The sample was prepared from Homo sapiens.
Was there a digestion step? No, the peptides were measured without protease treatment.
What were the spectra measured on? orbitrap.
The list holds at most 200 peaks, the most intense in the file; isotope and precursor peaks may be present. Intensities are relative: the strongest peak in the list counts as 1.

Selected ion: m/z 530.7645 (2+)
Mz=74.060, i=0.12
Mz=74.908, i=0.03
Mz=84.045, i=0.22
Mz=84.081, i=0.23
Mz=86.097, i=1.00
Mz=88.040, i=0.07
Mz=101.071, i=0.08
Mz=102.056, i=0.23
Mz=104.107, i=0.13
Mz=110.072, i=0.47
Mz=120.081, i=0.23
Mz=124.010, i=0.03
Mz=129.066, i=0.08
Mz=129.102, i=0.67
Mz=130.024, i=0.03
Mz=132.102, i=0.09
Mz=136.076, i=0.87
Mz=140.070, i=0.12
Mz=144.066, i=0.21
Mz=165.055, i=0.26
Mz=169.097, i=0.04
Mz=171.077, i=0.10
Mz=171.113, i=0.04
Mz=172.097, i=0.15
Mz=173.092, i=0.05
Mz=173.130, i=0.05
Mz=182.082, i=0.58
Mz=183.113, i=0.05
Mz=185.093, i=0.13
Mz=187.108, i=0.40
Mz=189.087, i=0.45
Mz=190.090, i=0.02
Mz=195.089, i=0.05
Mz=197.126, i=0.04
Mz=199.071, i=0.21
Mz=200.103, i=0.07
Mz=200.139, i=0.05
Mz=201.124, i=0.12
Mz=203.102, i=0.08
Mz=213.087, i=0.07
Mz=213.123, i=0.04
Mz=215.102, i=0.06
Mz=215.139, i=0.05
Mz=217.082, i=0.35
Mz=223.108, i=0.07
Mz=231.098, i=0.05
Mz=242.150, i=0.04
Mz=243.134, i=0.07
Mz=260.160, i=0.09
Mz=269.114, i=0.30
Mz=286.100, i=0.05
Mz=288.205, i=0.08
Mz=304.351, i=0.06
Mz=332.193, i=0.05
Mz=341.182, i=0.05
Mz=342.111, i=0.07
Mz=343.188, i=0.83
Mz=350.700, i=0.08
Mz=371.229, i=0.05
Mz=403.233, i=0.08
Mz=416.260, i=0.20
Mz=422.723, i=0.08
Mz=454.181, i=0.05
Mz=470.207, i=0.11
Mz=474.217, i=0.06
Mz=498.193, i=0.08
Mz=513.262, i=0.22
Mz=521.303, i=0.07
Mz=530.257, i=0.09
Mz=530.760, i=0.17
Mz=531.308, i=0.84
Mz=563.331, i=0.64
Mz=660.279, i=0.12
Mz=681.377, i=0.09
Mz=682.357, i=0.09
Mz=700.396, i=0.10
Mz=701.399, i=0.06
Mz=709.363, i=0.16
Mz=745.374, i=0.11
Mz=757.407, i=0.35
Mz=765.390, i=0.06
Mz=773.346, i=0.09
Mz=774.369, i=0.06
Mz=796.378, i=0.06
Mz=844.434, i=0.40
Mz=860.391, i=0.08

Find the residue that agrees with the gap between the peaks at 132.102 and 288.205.
Between the peaks lies a gap of 156.103, matching arginine (R), for which the residue mass is 156.101.

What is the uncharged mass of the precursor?
By the relation M = (m/z − 1.00728) × 2, M is 1059.514 Da.

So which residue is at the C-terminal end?
The residue is leucine or isoleucine (L/I).

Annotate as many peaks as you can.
{"132.102": "y1 +L", "288.205": "y2 +R", "416.260": "y3 +Q", "563.331": "y4 +F", "700.396": "y5 +H", "350.700": "y5^2", "757.407": "y6 +G", "844.434": "y7 +S", "422.723": "y7^2", "217.082": "b2 +DT", "498.193": "b5 +SGH", "199.071": "b2-H2O", "286.100": "b3-H2O", "88.040": "a1", "189.087": "a2", "530.760": "precursor^2", "74.060": "immonium T", "84.045": "immonium Q-NH3", "86.097": "immonium L/I", "101.071": "immonium Q", "110.072": "immonium H", "120.081": "immonium F", "190.090": "a2 M+1", "701.399": "y5 M+1"}

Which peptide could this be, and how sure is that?
DTSGHFQRL
Assignment confidence: secure
Other contenders: none

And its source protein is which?
Annexin A11 (ANXA11, P50995), residues 329 to 337.

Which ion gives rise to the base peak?
m/z 86.097 is assigned as immonium L/I, that is, the immonium ion of leucine or isoleucine.